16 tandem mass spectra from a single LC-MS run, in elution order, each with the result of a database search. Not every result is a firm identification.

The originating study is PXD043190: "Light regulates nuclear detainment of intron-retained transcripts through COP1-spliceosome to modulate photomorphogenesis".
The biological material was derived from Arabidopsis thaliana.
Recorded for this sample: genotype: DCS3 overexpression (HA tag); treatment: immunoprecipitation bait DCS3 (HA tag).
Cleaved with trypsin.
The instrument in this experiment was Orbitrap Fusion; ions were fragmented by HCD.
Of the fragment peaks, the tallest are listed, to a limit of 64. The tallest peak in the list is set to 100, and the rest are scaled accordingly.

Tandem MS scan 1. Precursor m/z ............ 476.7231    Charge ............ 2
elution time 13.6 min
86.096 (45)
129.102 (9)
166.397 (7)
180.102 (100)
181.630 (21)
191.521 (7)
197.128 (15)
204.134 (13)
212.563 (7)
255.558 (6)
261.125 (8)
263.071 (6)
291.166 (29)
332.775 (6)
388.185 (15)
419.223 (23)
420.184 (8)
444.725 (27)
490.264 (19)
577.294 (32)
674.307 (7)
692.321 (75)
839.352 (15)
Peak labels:
204.134	y2
291.166	y3
692.321	y7
839.352	y8
420.184	y8(2+)
261.125	b2
129.102	y1-18
674.307	y7-18
388.185	y8-64(2+)
197.128	b2-64
444.725	p-64(2+)
86.096	imm. L/I
Proposed peptides:
1. LM[Oxidation]NTEGSGK [fair, 75%]

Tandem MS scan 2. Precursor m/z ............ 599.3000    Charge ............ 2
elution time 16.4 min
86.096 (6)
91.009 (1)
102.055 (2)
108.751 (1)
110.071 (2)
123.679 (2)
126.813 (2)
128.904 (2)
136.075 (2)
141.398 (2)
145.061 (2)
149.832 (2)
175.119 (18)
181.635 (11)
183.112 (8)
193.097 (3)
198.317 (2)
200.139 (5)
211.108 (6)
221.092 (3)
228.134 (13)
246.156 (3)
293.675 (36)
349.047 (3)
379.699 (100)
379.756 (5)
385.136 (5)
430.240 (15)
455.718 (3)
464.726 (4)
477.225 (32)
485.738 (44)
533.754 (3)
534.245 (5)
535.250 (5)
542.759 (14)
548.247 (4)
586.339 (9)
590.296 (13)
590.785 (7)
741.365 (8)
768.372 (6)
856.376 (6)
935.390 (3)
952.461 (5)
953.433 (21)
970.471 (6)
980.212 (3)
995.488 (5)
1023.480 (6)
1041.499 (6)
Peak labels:
175.119	y1
246.156	y2
430.240	y4
586.339	y5
293.675	y5(2+)
379.699	y7(2+)
970.471	y9
485.738	y9(2+)
542.759	y10(2+)
228.134	b2
1023.480	b10
741.365	y7-17
477.225	y9-17(2+)
533.754	y10-18(2+)
534.245	y10-17(2+)
211.108	b2-17
200.139	a2
995.488	a10
590.296	p-18(2+)
590.785	p-17(2+)
385.136	internal PDGD
86.096	imm. L/I
Proposed peptides:
1. LNPDGDRPSAR [firm, 99%]
Molecular formula: C48H80N18O18
Monoisotopic mass: 1196.5898 Da
Cleavages seen: 7 of 10
Order not shown by the fragments: P3-D4, G5-D6, P8-S9

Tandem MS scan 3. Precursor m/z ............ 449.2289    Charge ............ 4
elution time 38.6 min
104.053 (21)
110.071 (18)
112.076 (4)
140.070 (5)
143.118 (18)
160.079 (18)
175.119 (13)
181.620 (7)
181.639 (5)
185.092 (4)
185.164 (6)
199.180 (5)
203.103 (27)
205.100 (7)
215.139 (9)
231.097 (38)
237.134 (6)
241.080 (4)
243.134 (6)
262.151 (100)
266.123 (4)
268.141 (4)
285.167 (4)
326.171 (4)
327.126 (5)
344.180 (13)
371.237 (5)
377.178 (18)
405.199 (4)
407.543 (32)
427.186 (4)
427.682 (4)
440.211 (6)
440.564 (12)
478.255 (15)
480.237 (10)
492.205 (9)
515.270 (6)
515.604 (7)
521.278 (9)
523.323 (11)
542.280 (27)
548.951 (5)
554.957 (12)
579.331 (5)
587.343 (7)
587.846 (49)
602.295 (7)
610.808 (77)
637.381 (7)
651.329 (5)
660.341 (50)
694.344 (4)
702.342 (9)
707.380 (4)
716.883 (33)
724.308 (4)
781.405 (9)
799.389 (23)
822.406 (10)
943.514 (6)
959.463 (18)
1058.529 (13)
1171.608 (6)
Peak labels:
175.119	y1
262.151	y2
377.178	y3
492.205	y4
702.342	y6
799.389	y7
478.255	y8(2+)
542.280	y9(2+)
610.808	y10(2+)
407.543	y10(3+)
660.341	y11(2+)
440.564	y11(3+)
716.883	y12(2+)
781.405	y13(2+)
521.278	y13(3+)
554.957	y14(3+)
602.295	y10-17(2+)
1171.608	b10-18
205.100	a2
203.103	internal TE-28
215.139	internal EI-28
231.097	internal TE
237.134	internal VH
243.134	internal EI
266.123	internal HQ
285.167	internal QR
326.171	internal PID
344.180	internal TEI
104.053	imm. M
110.071	imm. H
Proposed peptides:
1. MTEIVHQRPPIDDSR [firm, 99%]
Molecular formula: C75H124N24O25S
Monoisotopic mass: 1792.8890 Da
Cleavages seen: 13 of 14
Order not shown by the fragments: P10-I11

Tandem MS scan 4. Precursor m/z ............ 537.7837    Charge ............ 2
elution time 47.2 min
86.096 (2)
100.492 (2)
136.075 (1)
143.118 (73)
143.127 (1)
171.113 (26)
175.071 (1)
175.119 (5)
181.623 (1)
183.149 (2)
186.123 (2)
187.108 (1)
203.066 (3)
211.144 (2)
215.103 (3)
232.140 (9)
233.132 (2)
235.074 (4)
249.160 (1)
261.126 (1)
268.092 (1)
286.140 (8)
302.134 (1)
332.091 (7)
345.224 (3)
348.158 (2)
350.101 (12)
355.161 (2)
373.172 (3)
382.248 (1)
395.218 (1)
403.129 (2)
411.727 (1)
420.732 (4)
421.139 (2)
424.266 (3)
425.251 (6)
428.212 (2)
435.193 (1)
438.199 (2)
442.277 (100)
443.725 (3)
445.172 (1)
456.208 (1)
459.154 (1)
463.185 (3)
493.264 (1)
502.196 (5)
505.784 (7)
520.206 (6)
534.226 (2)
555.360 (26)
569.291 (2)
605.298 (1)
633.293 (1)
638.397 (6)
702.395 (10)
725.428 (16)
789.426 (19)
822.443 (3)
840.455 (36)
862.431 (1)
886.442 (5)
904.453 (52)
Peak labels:
175.119	y1
232.140	y2
345.224	y3
442.277	y4
555.360	y5
348.158	b3
463.185	b4
520.206	b5
633.293	b6
424.266	y4-18
425.251	y4-17
445.172	b4-18
456.208	b5-64
502.196	b5-18
569.291	b6-64
435.193	a4
605.298	a6
505.784	p-64(2+)
286.140	internal DGI
421.139	internal TM[Oxidation]DG
86.096	imm. L/I
Proposed peptides:
1. VTM[Oxidation]DGIPIGR [firm, 99%]
Molecular formula: C45H79N13O15S
Monoisotopic mass: 1073.5539 Da
Cleavages seen: 7 of 9
Order not shown by the fragments: V1-M3

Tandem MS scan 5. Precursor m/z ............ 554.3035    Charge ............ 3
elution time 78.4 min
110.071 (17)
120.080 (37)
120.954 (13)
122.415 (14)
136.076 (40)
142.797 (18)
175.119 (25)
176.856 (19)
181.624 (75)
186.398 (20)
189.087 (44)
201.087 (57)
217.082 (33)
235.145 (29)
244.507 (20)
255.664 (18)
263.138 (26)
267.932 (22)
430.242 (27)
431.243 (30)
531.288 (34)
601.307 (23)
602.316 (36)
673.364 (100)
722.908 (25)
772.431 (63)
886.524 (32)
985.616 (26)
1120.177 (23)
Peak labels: no ion series assigned
Proposed peptides: unknown

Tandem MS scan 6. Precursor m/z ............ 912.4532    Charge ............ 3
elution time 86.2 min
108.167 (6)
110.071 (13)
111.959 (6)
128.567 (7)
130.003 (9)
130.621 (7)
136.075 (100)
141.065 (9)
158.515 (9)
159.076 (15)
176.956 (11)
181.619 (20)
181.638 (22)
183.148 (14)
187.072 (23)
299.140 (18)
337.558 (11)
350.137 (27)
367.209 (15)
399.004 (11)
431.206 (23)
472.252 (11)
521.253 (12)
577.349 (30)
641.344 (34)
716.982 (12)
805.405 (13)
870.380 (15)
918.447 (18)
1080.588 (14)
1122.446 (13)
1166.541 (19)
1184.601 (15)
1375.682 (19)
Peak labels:
431.206	y3
641.344	y5
918.447	y7
187.072	b2
350.137	b3
870.380	b7
1375.682	b12
367.209	y3-64
577.349	y5-64
1184.601	y20-18(2+)
159.076	a2
110.071	imm. H
136.075	imm. Y
Proposed peptides:
1. GEYYSNRPPTPLLDTINYPIHM[Oxidation]K [good, 90%]
Molecular formula: C124H187N31O37S
Monoisotopic mass: 2734.3425 Da
Cleavages seen: 7 of 22
Protein's organism: Arabidopsis thaliana
Order not shown by the fragments: G1-E2, Y4-R7, P8-L12, L13-I16, N17-Y18, P19-I20, H21-K23

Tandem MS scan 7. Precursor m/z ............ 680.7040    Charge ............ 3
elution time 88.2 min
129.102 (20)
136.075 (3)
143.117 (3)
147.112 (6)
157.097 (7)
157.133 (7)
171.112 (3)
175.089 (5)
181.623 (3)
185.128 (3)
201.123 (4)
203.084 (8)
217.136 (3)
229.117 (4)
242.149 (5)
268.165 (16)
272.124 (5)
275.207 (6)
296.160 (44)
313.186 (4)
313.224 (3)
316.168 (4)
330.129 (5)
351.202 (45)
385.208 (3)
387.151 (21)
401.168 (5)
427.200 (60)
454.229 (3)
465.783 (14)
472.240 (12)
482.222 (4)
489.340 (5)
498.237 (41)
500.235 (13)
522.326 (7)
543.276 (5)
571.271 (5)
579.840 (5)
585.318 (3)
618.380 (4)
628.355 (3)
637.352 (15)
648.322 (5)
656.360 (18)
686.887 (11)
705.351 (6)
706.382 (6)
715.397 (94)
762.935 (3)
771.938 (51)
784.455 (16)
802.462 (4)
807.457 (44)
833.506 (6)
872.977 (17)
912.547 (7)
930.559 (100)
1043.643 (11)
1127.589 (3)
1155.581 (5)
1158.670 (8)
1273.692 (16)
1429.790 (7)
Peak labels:
147.112	y1
275.207	y2
489.340	y4
618.380	y5
833.506	y7
930.559	y8
465.783	y8(2+)
1043.643	y9
522.326	y9(2+)
1158.670	y10
579.840	y10(2+)
1273.692	y11
637.352	y11(2+)
686.887	y12(2+)
1429.790	y13
715.397	y13(2+)
771.938	y14(2+)
807.457	y15(2+)
872.977	y16(2+)
296.160	b3
427.200	b4
498.237	b5
129.102	y1-18
912.547	y8-18
762.935	y14-18(2+)
268.165	a3
143.117	internal IG-28
157.097	internal GV
157.133	internal AI-28
171.112	internal IG
175.089	internal MA-28
185.128	internal AI
201.123	internal DI-28
203.084	internal MA
229.117	internal DI
242.149	internal AIG
272.124	internal GVD
313.186	internal PSK
316.168	internal AIM
330.129	internal VDD
385.208	internal IGVD
387.151	internal GVDD
543.276	internal PSKET
656.360	internal PSKETL
Proposed peptides:
1. [Gln->pyro-Glu]-QAIMAIGVDDIPSKETLKK [firm, 99%]
Molecular formula: C90H154N22O29S
Monoisotopic mass: 2039.0973 Da
Cleavages seen: 14 of 18
Order not shown by the fragments: Q1-I3, S13-K14, T16-L17

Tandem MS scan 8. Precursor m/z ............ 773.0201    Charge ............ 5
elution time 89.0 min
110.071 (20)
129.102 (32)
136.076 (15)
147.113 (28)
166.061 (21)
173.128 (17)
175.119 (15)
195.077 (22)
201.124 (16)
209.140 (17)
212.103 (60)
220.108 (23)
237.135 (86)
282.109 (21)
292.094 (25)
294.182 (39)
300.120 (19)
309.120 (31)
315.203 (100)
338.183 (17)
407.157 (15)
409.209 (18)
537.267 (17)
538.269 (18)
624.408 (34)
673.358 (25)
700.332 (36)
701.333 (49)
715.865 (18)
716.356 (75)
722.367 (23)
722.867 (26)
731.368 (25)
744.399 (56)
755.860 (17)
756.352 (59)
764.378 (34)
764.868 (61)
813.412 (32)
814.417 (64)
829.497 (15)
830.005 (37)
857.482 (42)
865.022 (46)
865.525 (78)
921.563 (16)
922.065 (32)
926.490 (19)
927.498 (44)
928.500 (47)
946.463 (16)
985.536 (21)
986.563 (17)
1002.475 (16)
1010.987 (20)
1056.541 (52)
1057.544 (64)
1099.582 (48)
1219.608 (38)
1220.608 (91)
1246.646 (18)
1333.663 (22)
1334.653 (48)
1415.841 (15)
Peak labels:
147.113	y1
315.203	y3
624.408	y6
829.497	y15(2+)
865.022	y16(2+)
921.563	y17(2+)
237.135	b2
338.183	b3
731.368	b13(2+)
129.102	y1-18
201.124	y2-17
1099.582	b10-17
722.367	b13-18(2+)
209.140	a2
110.071	imm. H
722.867	b13-18(2+) 13C
865.525	y16(2+) 13C
922.065	y17(2+) 13C
Proposed peptides:
1. VHTVLISTQHDETVTNDEIAADLKEHVIKPVIPAK [good, 90%]
Molecular formula: C171H282N46O55
Monoisotopic mass: 3860.0684 Da
Cleavages seen: 9 of 34
Protein's organism: Arabidopsis thaliana
Order not shown by the fragments: V1-H2, V4-T13, V14-E18, A21-K29, P30-I32, P33-A34
Probably co-isolated: NPNYEILYQDFK, charge 2, m/z 772.37; its peaks: b2 212.103, y2 294.182, y3 409.209, y4 537.267, y5 700.332, y6 813.412

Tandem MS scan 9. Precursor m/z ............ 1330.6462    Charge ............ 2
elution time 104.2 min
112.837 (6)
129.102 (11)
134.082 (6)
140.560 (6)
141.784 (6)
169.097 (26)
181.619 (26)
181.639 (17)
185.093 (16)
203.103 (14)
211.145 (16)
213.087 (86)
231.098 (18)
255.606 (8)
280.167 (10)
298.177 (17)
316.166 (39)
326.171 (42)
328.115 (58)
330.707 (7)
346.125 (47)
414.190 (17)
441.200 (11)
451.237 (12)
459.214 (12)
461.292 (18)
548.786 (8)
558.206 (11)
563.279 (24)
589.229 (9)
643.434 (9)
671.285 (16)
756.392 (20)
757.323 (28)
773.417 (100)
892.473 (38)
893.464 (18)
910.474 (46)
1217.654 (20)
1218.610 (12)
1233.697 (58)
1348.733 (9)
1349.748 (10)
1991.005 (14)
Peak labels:
563.279	y5
773.417	y7
910.474	y8
1233.697	y11
1348.733	y12
756.392	y13(2+)
231.098	b2
346.125	b3
558.206	b5
671.285	b6
129.102	y1-18
892.473	y8-18
213.087	b2-18
328.115	b3-18
203.103	a2
169.097	internal PA
211.145	internal LP
280.167	internal PIS-18
298.177	internal PIS
316.166	internal PAF
326.171	internal PDL
441.200	internal DPDL
589.229	internal FYYD
757.323	internal PAFYYD
1349.748	y12 13C
Proposed peptides:
1. TEDPDLPAFYYDPLIHPISNTNK [good, 90%]
Molecular formula: C122H178N28O39
Monoisotopic mass: 2659.2806 Da
Cleavages seen: 10 of 22
Order not shown by the fragments: T1-E2, P4-D5, P7-Y10, P13-I15, P17-I18, S19-K23

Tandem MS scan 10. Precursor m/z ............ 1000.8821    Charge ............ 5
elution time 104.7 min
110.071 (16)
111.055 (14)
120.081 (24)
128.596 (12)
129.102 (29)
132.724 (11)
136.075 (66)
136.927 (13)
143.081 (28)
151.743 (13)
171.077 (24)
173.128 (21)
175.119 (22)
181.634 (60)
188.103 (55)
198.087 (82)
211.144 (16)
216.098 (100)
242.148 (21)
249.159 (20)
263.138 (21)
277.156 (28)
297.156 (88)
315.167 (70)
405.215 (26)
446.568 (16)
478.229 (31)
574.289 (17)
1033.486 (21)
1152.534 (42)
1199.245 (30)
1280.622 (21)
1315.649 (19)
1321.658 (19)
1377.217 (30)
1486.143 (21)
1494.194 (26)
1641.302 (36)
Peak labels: no ion series assigned
Proposed peptides: no reliable match

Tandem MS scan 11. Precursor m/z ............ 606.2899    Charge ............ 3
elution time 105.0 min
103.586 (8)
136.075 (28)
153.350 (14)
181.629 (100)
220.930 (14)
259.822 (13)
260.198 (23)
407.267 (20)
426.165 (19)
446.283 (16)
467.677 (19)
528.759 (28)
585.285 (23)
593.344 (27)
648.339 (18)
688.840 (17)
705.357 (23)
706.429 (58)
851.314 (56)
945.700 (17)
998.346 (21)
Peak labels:
260.198	y2
407.267	y3
593.344	y4
706.429	y5
851.314	b7
426.165	b7(2+)
998.346	b8
136.075	imm. Y
Proposed peptides:
1. YGRDDEDM[Oxidation]ILWFLK [good, 90%]
Molecular formula: C83H121N19O25S
Monoisotopic mass: 1815.8502 Da
Cleavages seen: 6 of 13
Order not shown by the fragments: Y1-D7, L13-K14

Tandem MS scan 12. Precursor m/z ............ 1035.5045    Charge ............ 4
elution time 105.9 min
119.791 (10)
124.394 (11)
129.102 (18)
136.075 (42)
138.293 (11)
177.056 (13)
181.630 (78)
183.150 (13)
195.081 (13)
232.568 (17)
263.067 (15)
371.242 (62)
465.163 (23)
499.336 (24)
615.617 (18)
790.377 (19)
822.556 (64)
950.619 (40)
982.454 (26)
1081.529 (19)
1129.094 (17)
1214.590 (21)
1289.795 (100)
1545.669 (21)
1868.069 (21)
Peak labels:
371.242	y3
499.336	y4
822.556	y7
950.619	y8
1289.795	y11
982.454	b8
1081.529	b9
1545.669	b13
465.163	internal YGED
136.075	imm. Y
Proposed peptides:
1. KYYPTAEEVYGEDVETLVM[Oxidation]DEDEQPLEQPIIKPVR [tentative, 60%]

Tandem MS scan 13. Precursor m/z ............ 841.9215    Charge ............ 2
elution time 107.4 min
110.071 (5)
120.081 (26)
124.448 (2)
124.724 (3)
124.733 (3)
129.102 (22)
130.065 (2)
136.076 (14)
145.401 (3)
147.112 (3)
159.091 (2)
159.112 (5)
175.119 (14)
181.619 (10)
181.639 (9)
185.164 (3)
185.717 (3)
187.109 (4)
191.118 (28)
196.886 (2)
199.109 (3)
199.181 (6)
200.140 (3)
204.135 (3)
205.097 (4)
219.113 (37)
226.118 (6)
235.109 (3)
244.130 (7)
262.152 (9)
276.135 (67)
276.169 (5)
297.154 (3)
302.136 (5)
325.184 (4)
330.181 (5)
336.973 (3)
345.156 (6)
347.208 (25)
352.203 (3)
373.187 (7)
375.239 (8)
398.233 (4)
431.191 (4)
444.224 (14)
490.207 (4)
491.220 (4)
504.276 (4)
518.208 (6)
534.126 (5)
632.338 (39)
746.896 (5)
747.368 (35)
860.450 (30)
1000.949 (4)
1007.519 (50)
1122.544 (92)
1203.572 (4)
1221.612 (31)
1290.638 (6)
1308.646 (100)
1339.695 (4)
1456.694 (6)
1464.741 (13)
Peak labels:
175.119	y1
262.152	y2
375.239	y3
504.276	y4
632.338	y5
747.368	y6
860.450	y7
1007.519	y8
1122.544	y9
1221.612	y10
1308.646	y11
1464.741	y13
219.113	b2
276.135	b3
1290.638	y11-18
444.224	b5-18
191.118	a2
159.112	internal VS-28
187.109	internal VS
205.097	internal FG
226.118	internal GVS-18
244.130	internal GVS
302.136	internal SVD
120.081	imm. F
Proposed peptides:
1. AFGVSVDFIDQELSR [firm, 99%]
Molecular formula: C75H115N19O25
Monoisotopic mass: 1681.8312 Da
Cleavages seen: 13 of 14
Protein's organism: Arabidopsis thaliana
Order not shown by the fragments: A1-F2

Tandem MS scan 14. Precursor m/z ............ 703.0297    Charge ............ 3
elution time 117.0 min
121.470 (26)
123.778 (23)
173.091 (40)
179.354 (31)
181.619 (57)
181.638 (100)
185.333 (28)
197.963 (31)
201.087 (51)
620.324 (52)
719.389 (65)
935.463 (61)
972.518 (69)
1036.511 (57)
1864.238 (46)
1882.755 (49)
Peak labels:
620.324	y5
719.389	y6
935.463	y8
1036.511	y9
201.087	b2
972.518	y9-64
173.091	a2
Proposed peptides:
1. AEEMAILSILTSEVVM[Oxidation]AQR [good, 90%]
Molecular formula: C89H155N23O31S2
Monoisotopic mass: 2106.0701 Da
Cleavages seen: 5 of 18
Order not shown by the fragments: A1-E2, E3-L10, S12-E13, V15-R19

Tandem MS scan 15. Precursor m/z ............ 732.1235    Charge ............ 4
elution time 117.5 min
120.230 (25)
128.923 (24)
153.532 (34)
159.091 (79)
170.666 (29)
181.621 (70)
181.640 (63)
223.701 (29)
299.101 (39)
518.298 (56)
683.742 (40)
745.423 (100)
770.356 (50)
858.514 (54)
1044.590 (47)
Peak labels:
518.298	y6
745.423	y8
858.514	y9
1044.590	y10
770.356	b13(2+)
159.091	imm. W
Proposed peptides:
1. VMQQIDEDHTLTQLASAWLNLAVGGSK [tentative, 60%]

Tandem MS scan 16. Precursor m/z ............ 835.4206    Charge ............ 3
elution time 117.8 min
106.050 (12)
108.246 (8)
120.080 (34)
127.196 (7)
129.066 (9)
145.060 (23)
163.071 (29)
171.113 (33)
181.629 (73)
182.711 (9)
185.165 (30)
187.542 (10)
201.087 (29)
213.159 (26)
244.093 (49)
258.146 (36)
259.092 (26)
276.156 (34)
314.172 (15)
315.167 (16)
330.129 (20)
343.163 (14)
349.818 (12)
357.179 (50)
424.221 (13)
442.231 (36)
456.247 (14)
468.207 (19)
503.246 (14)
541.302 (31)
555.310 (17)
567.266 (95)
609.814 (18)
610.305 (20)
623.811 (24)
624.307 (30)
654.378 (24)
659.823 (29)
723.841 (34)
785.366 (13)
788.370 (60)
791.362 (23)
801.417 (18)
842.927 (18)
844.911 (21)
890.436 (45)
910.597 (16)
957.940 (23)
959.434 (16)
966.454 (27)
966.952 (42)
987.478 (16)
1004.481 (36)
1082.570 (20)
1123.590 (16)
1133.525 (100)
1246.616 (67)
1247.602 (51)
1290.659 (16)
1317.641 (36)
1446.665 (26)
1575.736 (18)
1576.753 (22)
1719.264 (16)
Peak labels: no ion series assigned
Proposed peptides: not identified